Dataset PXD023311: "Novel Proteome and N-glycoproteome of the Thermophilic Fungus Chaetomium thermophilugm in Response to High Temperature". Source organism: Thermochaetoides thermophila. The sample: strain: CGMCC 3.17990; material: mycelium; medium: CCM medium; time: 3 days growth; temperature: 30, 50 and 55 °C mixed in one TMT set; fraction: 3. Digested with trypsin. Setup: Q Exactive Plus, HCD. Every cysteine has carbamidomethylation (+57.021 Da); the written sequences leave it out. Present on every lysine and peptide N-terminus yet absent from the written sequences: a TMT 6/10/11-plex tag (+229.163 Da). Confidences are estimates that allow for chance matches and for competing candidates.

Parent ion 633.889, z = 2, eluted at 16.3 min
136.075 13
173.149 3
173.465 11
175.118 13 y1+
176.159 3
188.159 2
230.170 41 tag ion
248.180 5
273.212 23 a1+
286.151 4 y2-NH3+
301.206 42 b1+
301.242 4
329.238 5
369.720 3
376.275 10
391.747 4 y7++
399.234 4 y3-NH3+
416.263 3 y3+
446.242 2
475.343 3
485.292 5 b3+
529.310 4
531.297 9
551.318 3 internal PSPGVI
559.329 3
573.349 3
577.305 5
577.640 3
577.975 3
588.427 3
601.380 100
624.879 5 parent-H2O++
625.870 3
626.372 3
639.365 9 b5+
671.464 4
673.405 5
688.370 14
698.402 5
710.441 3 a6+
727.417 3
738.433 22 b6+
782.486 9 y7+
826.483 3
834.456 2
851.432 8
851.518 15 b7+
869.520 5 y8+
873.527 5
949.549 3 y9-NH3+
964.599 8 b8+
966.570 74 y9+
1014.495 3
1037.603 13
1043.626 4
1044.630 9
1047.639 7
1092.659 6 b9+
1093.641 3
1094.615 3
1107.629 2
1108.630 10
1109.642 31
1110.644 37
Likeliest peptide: APSPGVIIQR [near certain]
Modified residues: only the fixed ones
Chemical formula: C54[13C]4H100N15[15N]O15
Share of listed intensity explained: 45%
Bond coverage: 8 of 9
Protein match: Deacetylase-like protein (CTHT_0019820, G0S364)
Location: 31-40
Species: Chaetomium thermophilum
Order not fixed by the main ion series: P4-G5